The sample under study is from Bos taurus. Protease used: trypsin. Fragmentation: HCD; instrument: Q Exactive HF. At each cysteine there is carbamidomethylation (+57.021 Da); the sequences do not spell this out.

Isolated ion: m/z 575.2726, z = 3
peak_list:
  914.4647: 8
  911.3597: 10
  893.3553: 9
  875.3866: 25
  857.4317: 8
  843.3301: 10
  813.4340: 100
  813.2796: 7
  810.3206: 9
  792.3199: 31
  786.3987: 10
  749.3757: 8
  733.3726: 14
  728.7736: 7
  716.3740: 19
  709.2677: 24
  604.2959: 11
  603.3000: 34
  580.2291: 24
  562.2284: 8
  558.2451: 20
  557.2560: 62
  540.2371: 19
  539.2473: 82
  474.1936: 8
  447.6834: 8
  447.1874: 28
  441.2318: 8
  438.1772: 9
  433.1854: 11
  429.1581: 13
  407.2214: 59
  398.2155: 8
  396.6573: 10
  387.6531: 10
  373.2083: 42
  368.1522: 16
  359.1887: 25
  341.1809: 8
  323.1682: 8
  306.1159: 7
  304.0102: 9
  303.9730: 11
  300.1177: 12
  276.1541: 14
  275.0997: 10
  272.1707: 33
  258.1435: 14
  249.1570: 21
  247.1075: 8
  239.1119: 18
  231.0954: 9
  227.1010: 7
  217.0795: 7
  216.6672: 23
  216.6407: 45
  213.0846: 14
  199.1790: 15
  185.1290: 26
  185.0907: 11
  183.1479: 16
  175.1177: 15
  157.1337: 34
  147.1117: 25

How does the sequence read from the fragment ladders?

The precursor is at m/z 575.2726, its charge is 3+, and its neutral mass is 1722.796 Da.

y series, C-terminal end first, starting from the mass of water plus a proton (19.018):
y1 147.1117: +128.0939 = K
y2 276.1541: +129.0424 = E
y3 373.2083: +97.0542 = P
y5 603.3000: +230.0917 = possibly E + T, or M + V
y6 716.3740: +113.0740 = L/I
y7 813.4340: +97.0600 = P
y8 914.4647: +101.0307 = T
From the last y ion to the whole peptide (MH+): 809.34 = a stretch of undetermined residues

b ions: N-terminus first, starting mass one proton (1.007):
b2 239.1119: +238.1046 = possibly H + T
b3 368.1522: +129.0403 = E
b5 580.2291: +212.0769 = possibly D + P
b6 709.2677: +129.0386 = E
b7 810.3206: +101.0529 = T
b8 911.3597: +101.0391 = T

These steps get as far as [238.1046]E[212.0769]ETTPL[230.0917]PEK, leaving the gaps open. Leu and Ile weigh the same, so both are written L.

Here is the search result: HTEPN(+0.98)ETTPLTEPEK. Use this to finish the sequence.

The gap of 238.1046 is HT, calculated 238.107.
The gap of 212.0769 is PN(+0.98), calculated 212.080.
The gap of 230.0917 is TE, calculated 230.090.
Its calculated mass is 1722.795 Da, and the precursor gives 1722.796.

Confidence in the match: 0.98
Assigned peaks:
  147.1117 y1
  276.1541 y2
  373.2083 y3
  603.3000 y5
  716.3740 y6
  813.4340 y7
  407.2214 y7(2+)
  914.4647 y8
  239.1119 b2
  368.1522 b3
  580.2291 b5
  709.2677 b6
  810.3206 b7
  911.3597 b8
  258.1435 y2-H2O
  398.2155 y7-H2O(2+)
  562.2284 b5-H2O
  792.3199 b7-H2O
  396.6573 b7-H2O(2+)
  893.3553 b8-H2O
  447.1874 b8-H2O(2+)
  447.6834 b8-NH3(2+)
  185.0907 int. PN(+0.98)-CO
  213.0846 int. PN(+0.98)
  227.1010 int. EP
  231.0954 int. TE
  441.2318 int. PLTE